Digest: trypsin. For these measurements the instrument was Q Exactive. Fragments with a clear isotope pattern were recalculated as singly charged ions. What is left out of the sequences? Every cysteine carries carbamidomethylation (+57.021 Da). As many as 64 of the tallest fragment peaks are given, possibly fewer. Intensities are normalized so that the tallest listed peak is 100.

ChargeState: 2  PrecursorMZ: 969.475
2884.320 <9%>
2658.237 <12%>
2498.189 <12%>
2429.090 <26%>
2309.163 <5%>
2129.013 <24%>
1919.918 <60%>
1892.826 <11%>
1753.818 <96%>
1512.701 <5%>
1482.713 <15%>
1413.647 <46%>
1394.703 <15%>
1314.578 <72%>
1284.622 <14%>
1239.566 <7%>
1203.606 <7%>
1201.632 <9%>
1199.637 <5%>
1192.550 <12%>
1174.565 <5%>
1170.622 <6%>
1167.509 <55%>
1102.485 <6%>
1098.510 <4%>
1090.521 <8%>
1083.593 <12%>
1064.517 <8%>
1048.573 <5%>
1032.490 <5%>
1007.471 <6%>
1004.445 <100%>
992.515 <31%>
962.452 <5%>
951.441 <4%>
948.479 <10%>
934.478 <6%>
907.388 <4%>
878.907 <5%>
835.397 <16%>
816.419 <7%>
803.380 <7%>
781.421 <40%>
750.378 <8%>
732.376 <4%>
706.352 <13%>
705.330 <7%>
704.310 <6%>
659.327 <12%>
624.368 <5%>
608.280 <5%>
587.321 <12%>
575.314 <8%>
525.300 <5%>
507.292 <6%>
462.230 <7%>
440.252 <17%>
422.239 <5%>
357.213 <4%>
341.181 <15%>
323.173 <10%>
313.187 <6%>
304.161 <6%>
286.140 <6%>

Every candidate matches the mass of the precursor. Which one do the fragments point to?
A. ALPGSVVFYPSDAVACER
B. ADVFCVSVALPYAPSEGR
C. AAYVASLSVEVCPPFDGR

A

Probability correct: 99%
Identified fragments: [(286.140, "internal-DAV"), (304.161, "y2"), (341.181, "internal-PGSV"), (440.252, "internal-PGSVV"), (507.292, "b6-18"), (525.300, "b6"), (587.321, "internal-PGSVVF"), (624.368, "b7"), (705.330, "y6"), (907.388, "y8"), (1004.445, "y9"), (1167.509, "y10"), (1314.578, "y11"), (1413.647, "y12"), (1512.701, "y13"), (1753.818, "y16")]